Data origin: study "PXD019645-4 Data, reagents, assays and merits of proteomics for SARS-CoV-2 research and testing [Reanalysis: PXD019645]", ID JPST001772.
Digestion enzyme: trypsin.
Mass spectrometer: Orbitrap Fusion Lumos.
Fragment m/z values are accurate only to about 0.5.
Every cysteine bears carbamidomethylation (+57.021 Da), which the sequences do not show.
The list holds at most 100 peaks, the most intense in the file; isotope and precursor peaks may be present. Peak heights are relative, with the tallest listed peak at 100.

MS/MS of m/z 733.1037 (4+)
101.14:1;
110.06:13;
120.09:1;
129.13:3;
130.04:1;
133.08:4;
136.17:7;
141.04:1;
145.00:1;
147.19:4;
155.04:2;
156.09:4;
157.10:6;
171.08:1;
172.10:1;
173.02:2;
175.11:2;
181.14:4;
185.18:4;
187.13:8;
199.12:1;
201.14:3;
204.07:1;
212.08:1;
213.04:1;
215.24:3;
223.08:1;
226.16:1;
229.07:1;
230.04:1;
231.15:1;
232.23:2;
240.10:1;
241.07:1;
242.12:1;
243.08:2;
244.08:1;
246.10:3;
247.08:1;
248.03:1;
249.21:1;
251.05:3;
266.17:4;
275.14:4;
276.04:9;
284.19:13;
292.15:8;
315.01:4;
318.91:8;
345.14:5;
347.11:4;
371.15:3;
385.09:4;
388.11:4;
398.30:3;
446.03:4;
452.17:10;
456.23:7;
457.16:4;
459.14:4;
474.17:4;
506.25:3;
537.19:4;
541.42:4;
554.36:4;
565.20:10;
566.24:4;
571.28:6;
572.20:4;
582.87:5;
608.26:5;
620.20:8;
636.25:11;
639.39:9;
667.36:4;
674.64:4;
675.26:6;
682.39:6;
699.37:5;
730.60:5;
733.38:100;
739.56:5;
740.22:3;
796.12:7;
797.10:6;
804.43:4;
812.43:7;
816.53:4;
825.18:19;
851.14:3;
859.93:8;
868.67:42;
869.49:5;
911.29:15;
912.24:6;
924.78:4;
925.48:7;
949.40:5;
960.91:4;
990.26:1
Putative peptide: YQCLACDVAISGNEALSQHLQSSLHK
Est. probability: 99%
Precursor mass error: -0.0 ppm; Bonds covered: 17 of 25; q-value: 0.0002; Precursor neutral mass: 2928.386 Da; Residues the ladder does not order: Y1-Q2, C6-D7, V8-I10, G12-N13, E14-A15, S17-Q18
Peak identities: 110.06 (imm(H)) | 129.13 (y1-18) | 147.19 (y1) | 199.12 (y3(2+)) | 266.17 (y2-18) | 284.19 (y2) | 292.15 (b2) | 452.17 (b3) | 537.19 (a4) | 565.20 (b4) | 566.24 (b4 13C) | 571.28 (y5) | 582.87 (y10(2+)) | 608.26 (a5) | 636.25 (b5) | 639.39 (y11(2+)) | 699.37 (y6) | 739.56 (y13(2+)) | 812.43 (y7) | 825.18 (y15(2+)) | 868.67 (y16(2+)) | 911.29 (b7) | 912.24 (b7 13C) | 949.40 (y8)